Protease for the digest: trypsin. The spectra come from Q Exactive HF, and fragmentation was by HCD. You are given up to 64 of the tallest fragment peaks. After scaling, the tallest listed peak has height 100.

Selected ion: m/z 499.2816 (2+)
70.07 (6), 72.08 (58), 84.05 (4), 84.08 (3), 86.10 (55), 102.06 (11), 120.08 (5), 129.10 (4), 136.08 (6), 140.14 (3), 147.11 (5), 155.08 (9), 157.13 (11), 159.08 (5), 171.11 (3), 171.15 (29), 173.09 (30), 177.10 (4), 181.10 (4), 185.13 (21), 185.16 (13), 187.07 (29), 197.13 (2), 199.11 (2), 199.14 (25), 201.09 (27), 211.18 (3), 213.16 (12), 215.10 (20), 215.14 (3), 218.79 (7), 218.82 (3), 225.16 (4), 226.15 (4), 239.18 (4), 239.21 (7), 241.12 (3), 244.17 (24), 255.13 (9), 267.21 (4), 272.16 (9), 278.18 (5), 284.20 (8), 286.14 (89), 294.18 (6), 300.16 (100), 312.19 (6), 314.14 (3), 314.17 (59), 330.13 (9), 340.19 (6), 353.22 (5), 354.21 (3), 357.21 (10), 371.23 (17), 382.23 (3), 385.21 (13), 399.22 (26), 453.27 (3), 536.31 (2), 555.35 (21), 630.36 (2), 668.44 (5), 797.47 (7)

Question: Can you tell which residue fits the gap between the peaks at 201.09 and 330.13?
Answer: Subtraction gives 129.04, which matches the residue mass of glutamate (E) (129.04).

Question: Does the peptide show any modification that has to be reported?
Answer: Negative.

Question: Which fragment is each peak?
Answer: y1 (147.11), y2 (244.17), y5 (555.35), y5(2+) (278.18), y6 (668.44), y7 (797.47), b2 (201.09), b3 (330.13), y1-18 (129.10), y2-18 (226.15), a2 (173.09), int LPT-18 (294.18), int LPT (312.19), int ELP (340.19), immonium P (70.07), immonium E-18 (84.05), immonium K-17 (84.08), immonium L/I (86.10), immonium E (102.06)

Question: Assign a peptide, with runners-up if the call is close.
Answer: AEELPTLPK
Conf.: near certain

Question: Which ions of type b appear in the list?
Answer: b2 and b3.